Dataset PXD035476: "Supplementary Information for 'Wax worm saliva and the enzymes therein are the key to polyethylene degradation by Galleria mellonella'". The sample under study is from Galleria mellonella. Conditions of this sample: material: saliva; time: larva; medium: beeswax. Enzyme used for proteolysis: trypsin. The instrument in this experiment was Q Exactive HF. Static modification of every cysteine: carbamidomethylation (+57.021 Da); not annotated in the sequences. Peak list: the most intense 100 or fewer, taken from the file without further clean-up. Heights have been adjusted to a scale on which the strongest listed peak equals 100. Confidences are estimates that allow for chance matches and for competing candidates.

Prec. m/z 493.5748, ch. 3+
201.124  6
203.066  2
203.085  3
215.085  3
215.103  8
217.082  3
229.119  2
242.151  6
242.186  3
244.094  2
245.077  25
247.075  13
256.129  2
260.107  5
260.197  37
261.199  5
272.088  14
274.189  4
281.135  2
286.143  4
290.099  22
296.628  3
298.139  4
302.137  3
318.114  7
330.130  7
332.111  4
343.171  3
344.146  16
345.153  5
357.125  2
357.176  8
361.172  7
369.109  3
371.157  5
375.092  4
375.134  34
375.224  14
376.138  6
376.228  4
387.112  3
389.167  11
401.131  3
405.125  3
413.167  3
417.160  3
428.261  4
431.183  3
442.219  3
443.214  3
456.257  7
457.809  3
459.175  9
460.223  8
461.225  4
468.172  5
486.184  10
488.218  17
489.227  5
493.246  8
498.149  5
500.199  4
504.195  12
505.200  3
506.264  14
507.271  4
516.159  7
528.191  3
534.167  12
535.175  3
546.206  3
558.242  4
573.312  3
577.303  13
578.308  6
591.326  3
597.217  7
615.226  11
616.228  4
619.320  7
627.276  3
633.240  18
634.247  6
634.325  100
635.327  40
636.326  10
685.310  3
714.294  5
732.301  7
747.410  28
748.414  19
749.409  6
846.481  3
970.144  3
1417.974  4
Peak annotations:
260.20  y2
375.22  y3
506.26  y4
577.30  y5
634.33  y6
747.41  y7
846.48  y8
290.10  b3
389.17  b4
504.20  b5
633.24  b6
732.30  b7
242.19  y2-H2O
272.09  b3-H2O
371.16  b4-H2O
486.18  b5-H2O
615.23  b6-H2O
714.29  b7-H2O
361.17  a4
201.12  int EV-CO
203.07  int SD
203.09  int AM
215.10  int DV
217.08  int DE-CO
229.12  int EV
242.15  int LGA
245.08  int DE
247.08  int MD
260.11  int GAM
302.14  int SDV
318.11  int AMD
330.13  int DVD
344.15  int VDE
375.13  int GAMD
417.16  int SDVD
443.21  int VDEV
459.18  int DVDE
261.20  y2 isotope
345.15  int VDE isotope
376.14  int GAMD isotope
376.23  y3 isotope
505.20  b5 isotope
507.27  y4 isotope
578.31  y5 isotope
616.23  b6-H2O isotope
634.25  b6 isotope
635.33  y6 isotope
636.33  y6 2nd isotope
748.41  y7 isotope
Best match: SSDVDEVLGAMDIK
Probability: 99%
PTMs: none; Calculated mass: 1477.6970 Da; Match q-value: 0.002; Protein: Basic juvenile hormone-suppressible protein 2-like (LOC113516016, A0A6J1WMG8); Residues: 17-30; Organism: Galleria mellonella; Specificity: one end was not made by the enzyme; Residues the ladder does not order: S1-D3, I13-K14